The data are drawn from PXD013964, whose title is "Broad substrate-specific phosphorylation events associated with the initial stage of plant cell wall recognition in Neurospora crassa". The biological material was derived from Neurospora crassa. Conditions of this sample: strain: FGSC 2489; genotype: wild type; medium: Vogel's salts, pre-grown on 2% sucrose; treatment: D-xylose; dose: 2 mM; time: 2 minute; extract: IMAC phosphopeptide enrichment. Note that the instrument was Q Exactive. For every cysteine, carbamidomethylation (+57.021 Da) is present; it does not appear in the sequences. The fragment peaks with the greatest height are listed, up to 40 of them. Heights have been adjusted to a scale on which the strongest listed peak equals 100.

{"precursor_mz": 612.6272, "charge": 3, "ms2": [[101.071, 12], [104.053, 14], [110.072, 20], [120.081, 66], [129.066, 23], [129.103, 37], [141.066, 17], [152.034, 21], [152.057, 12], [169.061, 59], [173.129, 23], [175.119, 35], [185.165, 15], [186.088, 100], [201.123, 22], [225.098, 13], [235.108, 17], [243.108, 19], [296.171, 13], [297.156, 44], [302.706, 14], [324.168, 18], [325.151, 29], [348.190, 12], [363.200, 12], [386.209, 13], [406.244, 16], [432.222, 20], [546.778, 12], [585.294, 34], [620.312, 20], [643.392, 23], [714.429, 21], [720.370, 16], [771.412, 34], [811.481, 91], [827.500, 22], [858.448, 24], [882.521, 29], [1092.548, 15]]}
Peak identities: 175.119 = y1; 363.200 = y3; 186.088 = b2; 386.209 = b4; 432.222 = y4-H3PO4; 771.412 = y7-H3PO4; 858.448 = y8-H3PO4; 1092.548 = y10-H3PO4; 546.778 = y10-H3PO4++; 620.312 = y11-H3PO4++; 720.370 = y13-H3PO4++; 169.061 = b2-NH3; 173.129 = internal LS-CO; 201.123 = internal LS; 235.108 = internal FS; 348.190 = internal SLF; 101.071 = immonium Q; 120.081 = immonium F
Suggested sequence: GQLSLFSFSPNKS(+79.97)TSR - likely, 80%; else GQLSLFSFSPNKSTS(+79.97)R - long shot, 10%
Observed mass: 1834.860 Da